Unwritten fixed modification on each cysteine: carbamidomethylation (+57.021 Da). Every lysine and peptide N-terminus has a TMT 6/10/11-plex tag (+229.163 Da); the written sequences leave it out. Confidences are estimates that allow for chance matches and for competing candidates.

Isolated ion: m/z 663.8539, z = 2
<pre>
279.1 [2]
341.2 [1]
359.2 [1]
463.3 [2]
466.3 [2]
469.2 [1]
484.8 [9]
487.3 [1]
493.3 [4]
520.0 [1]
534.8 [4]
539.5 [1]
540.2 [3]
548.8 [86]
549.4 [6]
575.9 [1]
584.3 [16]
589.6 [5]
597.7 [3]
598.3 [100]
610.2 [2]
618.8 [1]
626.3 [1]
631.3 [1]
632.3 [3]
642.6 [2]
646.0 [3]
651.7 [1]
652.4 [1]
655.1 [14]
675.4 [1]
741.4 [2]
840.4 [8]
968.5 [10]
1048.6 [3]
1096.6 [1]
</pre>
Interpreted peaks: 741.4: b4, 840.4: b5, 968.5: b6, 484.8: b6²⁺, 1096.6: b7, 548.8: b7²⁺, 598.3: a3, 655.1: precursor-H2O²⁺
Putative peptide: VHCDVQQVL (0.99)
Modifications: only the fixed ones
Backbone bonds with an ion: 4 of 8
Protein match: Tubulin tyrosine ligase like 12 (Ttll12, D4A1Q9)
Protein's organism: Rattus norvegicus
Measured neutral mass: 1325.693 Da
Cleavage: one end was not made by the enzyme
Order taken from the database: V1-D4, V8-L9

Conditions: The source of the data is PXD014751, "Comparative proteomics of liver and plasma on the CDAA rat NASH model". Sampled organism(s): Rattus norvegicus. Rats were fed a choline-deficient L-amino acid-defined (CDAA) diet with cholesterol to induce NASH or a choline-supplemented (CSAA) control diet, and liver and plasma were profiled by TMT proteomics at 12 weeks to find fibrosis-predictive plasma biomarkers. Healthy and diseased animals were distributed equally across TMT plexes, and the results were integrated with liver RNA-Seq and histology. Recorded for this sample: strain: Han Wistar (RjHan:WI); time: 12 weeks on diet; diet: CDAA and CSAA animals mixed in one TMT plex. Protease: trypsin. The instrument was Orbitrap Fusion Lumos, and the fragmentation method was CID. Expect fragment mass errors of up to 0.5 m/z.